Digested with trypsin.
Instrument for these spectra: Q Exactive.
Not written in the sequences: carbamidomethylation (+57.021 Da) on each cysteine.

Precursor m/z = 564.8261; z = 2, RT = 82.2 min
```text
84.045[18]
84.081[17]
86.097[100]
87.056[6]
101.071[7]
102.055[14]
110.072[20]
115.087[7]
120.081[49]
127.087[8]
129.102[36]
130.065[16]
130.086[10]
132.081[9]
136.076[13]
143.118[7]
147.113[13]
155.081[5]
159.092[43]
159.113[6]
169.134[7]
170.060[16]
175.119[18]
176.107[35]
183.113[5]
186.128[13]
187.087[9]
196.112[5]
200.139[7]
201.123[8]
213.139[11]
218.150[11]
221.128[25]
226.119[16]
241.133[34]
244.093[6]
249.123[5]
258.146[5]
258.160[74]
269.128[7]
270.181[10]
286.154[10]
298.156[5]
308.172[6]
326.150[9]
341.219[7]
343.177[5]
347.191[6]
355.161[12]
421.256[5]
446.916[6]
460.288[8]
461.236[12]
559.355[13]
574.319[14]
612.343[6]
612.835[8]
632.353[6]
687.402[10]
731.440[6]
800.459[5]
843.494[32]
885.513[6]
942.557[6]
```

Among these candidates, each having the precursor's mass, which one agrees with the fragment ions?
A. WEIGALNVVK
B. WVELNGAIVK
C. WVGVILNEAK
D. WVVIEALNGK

Candidate C.

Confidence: firm
Interpreted peaks: 86.097 [Imm-L/I], 258.160 [a_2], 159.092 [Imm-W], 129.102 [y_1-H2O], 843.494 [y_8], 84.045 [Imm-E-H2O], 84.081 [Imm-K-NH3], 102.055 [Imm-E], 574.319 [y_5], 147.113 [y_1], 461.236 [y_4], 218.150 [y_2], 130.086 [y_1-NH3], 286.154 [b_2], 270.181 [internal GVI], 687.402 [y_6], 201.123 [y_2-NH3], 341.219 [internal ILN], 200.139 [y_2-H2O], 87.056 [Imm-N], 942.557 [y_9], 347.191 [y_3], 343.177 [b_3]